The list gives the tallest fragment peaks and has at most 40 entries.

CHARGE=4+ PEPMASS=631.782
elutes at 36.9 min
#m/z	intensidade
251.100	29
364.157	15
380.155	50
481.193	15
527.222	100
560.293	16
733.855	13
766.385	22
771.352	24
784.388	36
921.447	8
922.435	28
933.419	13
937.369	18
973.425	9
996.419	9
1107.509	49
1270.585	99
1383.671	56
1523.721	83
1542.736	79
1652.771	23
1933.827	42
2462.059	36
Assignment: YDFFANNEGT(-18.01)LYWHSHDGLQK
Confidence: outside chance, 35%
Other contenders: something unlisted (favoured, 65%)
Measured neutral mass: 2523.099 Da
Ions assigned: 251.100 is a(2), 560.293 is y(5), 733.855 is y(12)^2+, 766.385 is y(7)-H2O, 784.388 is y(7), 921.447 is y(8), 1270.585 is y(10), 1383.671 is y(11), 1523.721 is y(13), 1652.771 is y(14)

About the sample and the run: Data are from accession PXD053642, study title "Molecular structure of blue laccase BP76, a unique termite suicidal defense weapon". Biological source: Neocapritermes taracua. The sample was digested using trypsin. MS/MS acquired on timsTOF SCP.